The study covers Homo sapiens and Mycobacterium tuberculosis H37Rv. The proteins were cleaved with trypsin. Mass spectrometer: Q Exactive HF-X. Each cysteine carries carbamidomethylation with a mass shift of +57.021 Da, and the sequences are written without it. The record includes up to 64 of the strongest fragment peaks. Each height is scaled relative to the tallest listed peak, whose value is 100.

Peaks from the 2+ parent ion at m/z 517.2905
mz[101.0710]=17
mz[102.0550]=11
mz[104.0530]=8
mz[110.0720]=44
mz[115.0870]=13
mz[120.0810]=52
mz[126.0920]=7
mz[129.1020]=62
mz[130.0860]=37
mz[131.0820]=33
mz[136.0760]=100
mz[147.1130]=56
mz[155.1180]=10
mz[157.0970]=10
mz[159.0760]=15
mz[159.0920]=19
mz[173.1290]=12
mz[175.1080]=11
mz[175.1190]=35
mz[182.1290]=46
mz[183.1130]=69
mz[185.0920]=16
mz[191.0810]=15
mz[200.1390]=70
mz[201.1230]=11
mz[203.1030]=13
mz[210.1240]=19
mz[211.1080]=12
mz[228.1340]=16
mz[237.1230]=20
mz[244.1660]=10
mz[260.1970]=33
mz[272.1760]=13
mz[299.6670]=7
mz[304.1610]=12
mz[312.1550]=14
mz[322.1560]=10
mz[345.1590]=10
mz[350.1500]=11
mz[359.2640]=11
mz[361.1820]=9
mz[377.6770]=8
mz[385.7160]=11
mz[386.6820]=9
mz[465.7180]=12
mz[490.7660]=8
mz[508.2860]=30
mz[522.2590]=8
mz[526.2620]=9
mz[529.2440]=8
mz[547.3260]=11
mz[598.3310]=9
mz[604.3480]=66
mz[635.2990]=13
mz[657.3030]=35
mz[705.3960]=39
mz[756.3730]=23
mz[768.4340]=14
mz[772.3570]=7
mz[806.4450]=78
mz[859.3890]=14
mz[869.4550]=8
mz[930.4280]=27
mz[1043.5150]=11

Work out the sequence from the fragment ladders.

Precursor (2+) at m/z 517.2905: neutral mass 1032.566 Da.

y series (read from the C-terminus; start 19.018, water plus a proton):
y1 147.1130: +128.0952 = K
y2 260.1970: +113.0840 = L/I
y3 359.2640: +99.0670 = V
y5 547.3260: +188.0620 = a gap that fits G + M, or S + T (order open)
y6 604.3480: +57.0220 = G
y7 705.3960: +101.0480 = T
y8 806.4450: +101.0490 = T
Last y ion to MH+: 227.13 = a gap that fits A + R, or L/I + N, or Q + V (order open)

Together the steps give (227.13 Da)TTG(188.0620 Da)VLK, with each open stretch written as its mass. L stands for leucine or isoleucine, which have the same mass.

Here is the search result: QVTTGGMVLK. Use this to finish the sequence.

Gap 227.13 -> QV (227.127)
Gap 188.0620 -> GM (188.062)
Its calculated mass is 1032.564 Da, and the precursor gives 1032.566.

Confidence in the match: firm, 99%
Annotation: 101.0710 [a(1)], 104.0530 [Imm-M], 129.1020 [y(1)-H2O], 130.0860 [y(1)-NH3], 131.0820 [internal TG-CO], 147.1130 [y(1)], 159.0760 [internal TG], 173.1290 [internal VT-CO], 175.1080 [internal TT-CO], 183.1130 [internal VT-H2O], 185.0920 [internal TT-H2O], 200.1390 [a(2)], 201.1230 [internal VT], 203.1030 [internal TT], 210.1240 [b(2)-H2O], 211.1080 [b(2)-NH3], 228.1340 [b(2)], 260.1970 [y(2)], 312.1550 [b(3)-NH3], 345.1590 [internal GGMV], 359.2640 [y(3)], 508.2860 [prec-H2O(2+)], 526.2620 [b(6)-H2O], 547.3260 [y(5)], 604.3480 [y(6)], 657.3030 [b(7)-H2O], 705.3960 [y(7)], 756.3730 [b(8)-H2O], 806.4450 [y(8)], 869.4550 [b(9)-H2O]